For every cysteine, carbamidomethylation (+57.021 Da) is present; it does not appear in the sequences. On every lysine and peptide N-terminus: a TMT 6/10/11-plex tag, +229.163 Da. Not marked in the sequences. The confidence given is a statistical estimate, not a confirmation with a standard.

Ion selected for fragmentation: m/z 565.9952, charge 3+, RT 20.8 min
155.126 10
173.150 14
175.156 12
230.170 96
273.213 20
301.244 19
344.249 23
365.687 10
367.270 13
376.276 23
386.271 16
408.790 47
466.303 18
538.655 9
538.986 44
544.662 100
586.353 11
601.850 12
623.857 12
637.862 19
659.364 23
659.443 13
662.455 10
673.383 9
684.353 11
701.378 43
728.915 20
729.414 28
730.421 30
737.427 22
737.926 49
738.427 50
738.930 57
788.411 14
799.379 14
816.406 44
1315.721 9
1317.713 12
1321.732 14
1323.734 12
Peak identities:
m/z 376.276: y1 +K
m/z 367.270: y2²⁺ +K
m/z 386.271: b1 +R
m/z 586.353: b3 +AE
m/z 701.378: b4 +D
m/z 816.406: b5 +D
m/z 684.353: b4-NH3
m/z 799.379: b5-NH3
m/z 673.383: a4
m/z 788.411: a5
m/z 544.662: precursor-CH4SO³⁺
m/z 230.170: cleaved tag
Best candidate: RAEDDM(+15.99)KK, probability 99%
Modified residues: oxidation on M6 | Bond coverage: 6 of 7 | Species: Mus musculus

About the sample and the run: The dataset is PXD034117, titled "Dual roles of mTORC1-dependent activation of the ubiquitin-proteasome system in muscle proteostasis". Organism: Mus musculus. Recorded for this sample: material: skeletal muscle. Digestion: trypsin. The instrument used was Q Exactive HF.